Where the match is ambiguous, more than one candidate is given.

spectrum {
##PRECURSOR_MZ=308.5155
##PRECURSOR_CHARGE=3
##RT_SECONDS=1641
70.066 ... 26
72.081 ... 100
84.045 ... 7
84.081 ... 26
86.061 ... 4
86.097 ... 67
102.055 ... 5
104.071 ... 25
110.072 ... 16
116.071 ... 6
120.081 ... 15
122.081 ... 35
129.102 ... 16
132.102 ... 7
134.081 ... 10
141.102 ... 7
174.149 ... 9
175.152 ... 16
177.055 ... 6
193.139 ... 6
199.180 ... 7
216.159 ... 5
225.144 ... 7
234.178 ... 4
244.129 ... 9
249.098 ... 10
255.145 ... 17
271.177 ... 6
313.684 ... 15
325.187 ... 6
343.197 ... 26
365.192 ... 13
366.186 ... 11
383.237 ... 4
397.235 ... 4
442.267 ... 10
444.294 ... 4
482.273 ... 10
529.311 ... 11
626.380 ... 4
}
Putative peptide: KDVVVQHV
How sure: 95%
Other contenders: none
Formula: C41H70N12O12 | Mass error: +1.1 ppm | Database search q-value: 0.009 | From protein: Sorting and assembly machinery component 50 homolog (SAMM50, Q9Y512) | Protein positions: 43-50 | Taxon: Homo sapiens | Stretches of unproven order: K1-D2, V5-Q6, H7-V8
Explained peaks: 72.081: Imm-V; 84.081: Imm-K-NH3; 343.197: b3; 255.145: y2; 110.072: Imm-H; 365.192: y3-H2O; 442.267: b4; 482.273: y4; 244.129: b2; 84.045: Imm-Q-NH3; 325.187: b3-H2O

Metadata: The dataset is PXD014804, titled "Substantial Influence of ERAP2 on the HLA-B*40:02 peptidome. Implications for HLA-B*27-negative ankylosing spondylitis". The specimen is from Homo sapiens. Sample conditions: strain: HMy2.C1R transfected with HLA-B*40:02; material: B lymphoblastoid cells; extract: HLA class I-bound peptides (W6/32 immunoaffinity, acid elution). Data were acquired on peptides that had not been treated with a protease. The instrument in this experiment was Q Exactive; ions were fragmented by HCD.